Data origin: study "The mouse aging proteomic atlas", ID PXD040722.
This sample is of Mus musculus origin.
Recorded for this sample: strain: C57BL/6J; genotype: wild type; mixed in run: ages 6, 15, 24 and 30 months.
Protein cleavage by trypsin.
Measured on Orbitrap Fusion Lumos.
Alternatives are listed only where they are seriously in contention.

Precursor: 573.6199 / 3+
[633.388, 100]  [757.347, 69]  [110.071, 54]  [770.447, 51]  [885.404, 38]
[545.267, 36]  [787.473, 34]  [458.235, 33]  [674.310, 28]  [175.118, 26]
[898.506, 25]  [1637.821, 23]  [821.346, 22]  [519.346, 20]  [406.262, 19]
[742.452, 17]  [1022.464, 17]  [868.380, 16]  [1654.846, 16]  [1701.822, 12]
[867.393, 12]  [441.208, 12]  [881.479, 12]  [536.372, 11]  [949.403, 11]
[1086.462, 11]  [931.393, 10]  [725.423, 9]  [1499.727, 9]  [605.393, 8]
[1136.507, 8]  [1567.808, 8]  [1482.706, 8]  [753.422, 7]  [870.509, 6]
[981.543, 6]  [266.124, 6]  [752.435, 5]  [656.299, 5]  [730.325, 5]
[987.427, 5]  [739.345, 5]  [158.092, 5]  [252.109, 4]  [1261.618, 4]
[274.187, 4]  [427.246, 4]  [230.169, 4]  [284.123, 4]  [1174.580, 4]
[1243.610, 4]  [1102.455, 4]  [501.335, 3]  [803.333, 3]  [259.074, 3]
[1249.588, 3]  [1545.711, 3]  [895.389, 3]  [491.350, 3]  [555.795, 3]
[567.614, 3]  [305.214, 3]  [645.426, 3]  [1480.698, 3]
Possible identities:
1) [TMTpro]-TINHQM[Oxidation]ESPGER - 99%
PTMs: a TMTpro tag on the N-terminus and oxidation on M6; Matched intensity: 77%; Cleavages seen: 9 of 11; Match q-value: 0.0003; Protein match: LIM and calponin homology domains-containing protein 1 (Limch1, Q3UH68); Species: Mus musculus; Measured neutral mass: 1717.838 Da
Annotation: 633.39 b3, 757.35 y7-CH4SO, 110.07 imm H, 770.45 b4, 885.40 y8-CH4SO, 545.27 y5, 458.24 y4, 674.31 y6, 175.12 y1, 898.51 b5, 821.35 y7, 519.35 b2, 406.26 b1, 742.45 a4, 1022.46 y9-CH4SO, 441.21 y4-NH3, 881.48 b5-NH3, 949.40 y8, 1086.46 y9, 931.39 y8-H2O, 605.39 a3, 1136.51 y10-CH4SO, 753.42 b4-NH3, 870.51 a5, 981.54 b6-CH4SO, 266.12 int HQ, 752.44 b4-H2O, 656.30 y6-H2O, 158.09 y1-NH3, 252.11 int NH, 1261.62 b8, 284.12 int PGE, 1174.58 b7, 1243.61 b8-H2O, 501.34 b2-H2O, 803.33 y7-H2O, 1249.59 y11-CH4SO, 491.35 a2, 567.61 p-H2O 3+, 305.21 intact tag